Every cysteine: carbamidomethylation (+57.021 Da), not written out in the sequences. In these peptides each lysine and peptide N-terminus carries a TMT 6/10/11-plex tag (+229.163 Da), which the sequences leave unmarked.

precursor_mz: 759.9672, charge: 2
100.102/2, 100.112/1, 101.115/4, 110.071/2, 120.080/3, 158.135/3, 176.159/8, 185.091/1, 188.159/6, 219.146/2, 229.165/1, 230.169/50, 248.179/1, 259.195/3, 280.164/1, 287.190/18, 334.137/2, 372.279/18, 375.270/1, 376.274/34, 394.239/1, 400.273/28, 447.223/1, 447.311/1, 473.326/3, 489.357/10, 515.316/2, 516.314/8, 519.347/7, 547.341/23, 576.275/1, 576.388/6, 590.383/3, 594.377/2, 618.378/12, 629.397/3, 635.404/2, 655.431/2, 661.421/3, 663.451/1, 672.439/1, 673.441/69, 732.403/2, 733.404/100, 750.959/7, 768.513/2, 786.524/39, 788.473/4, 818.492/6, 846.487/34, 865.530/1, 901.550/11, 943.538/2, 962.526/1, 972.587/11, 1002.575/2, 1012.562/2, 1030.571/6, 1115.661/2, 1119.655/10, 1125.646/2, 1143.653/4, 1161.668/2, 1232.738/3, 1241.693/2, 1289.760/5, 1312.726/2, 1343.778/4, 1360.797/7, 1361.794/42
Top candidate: GLFADLPSLK (very high)
Modifications: only the fixed ones
Monoisotopic mass: 1517.9223 Da
Error: -1.6 ppm
Share of listed intensity explained: 80%
Bonds covered: 9 of 9
Protein: DUF1772-domain-containing protein (NEMVEDRAFT_v1g246929, A7SRF8)
Neutral mass: 1517.920 Da
Residues whose order the peaks leave open: none
Assigned peaks:
* 376.274 = y1
* 489.357 = y2
* 576.388 = y3
* 673.441 = y4
* 786.524 = y5
* 901.550 = y6
* 972.587 = y7
* 1119.655 = y8
* 1232.738 = y9
* 287.190 = b1
* 400.273 = b2
* 547.341 = b3
* 618.378 = b4
* 733.404 = b5
* 846.487 = b6
* 943.538 = b7
* 1030.571 = b8
* 1143.653 = b9
* 655.431 = y4-18
* 768.513 = y5-18
* 1012.562 = b8-18
* 1125.646 = b9-18
* 259.195 = a1
* 372.279 = a2
* 519.347 = a3
* 590.383 = a4
* 818.492 = a6
* 1002.575 = a8
* 1115.661 = a9
* 750.959 = precursor-18(2+)
* 185.091 = PS internal
* 334.137 = FAD internal
* 447.223 = LFAD internal
* 120.080 = immonium F
* 230.169 = whole tag

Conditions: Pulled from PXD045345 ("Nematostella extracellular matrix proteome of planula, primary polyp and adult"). Sample from Nematostella vectensis. The protein sample was treated with trypsin for digestion. Tandem mass spectra were obtained on Q Exactive.